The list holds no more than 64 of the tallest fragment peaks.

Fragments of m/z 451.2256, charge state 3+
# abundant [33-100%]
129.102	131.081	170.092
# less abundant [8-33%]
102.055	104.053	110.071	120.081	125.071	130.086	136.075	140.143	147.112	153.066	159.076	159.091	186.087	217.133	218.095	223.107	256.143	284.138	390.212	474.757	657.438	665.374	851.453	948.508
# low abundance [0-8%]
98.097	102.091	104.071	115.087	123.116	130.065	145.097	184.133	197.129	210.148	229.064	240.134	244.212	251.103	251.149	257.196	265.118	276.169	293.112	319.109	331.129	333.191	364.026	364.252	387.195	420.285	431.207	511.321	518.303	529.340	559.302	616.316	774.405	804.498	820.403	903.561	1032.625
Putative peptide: SANMPWFKGWK
Confidence in the match: 0.99
Modified residues: none
Error: +0.5 ppm
Share of listed intensity explained: 52%
Bond coverage: 8 of 10
Observed mass: 1350.655 Da
Identified fragments: 147.112: y(1)+ | 333.191: y(2)+ | 390.212: y(3)+ | 518.303: y(4)+ | 665.374: y(5)+ | 851.453: y(6)+ | 948.508: y(7)+ | 474.757: y(7)++ | 159.076: b(2)+ | 129.102: y(1)-H2O+ | 130.086: y(1)-NH3+ | 131.081: a(2)+ | 431.207: int PWF | 559.302: int PWFK | 104.053: imm. M | 120.081: imm. F | 159.091: imm. W

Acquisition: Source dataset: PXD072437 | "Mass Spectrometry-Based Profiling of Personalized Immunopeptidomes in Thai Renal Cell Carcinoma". The sample originates from Homo sapiens. Experimental condition: material: kidney tumour tissue; clinical group: renal cell carcinoma; extract: HLA class I immunopeptides (W6/32 immunoprecipitation); fraction: 7. The peptides went into the measurement without being digested by a protease. The mass spectrometer used for acquisition was Q Exactive HF.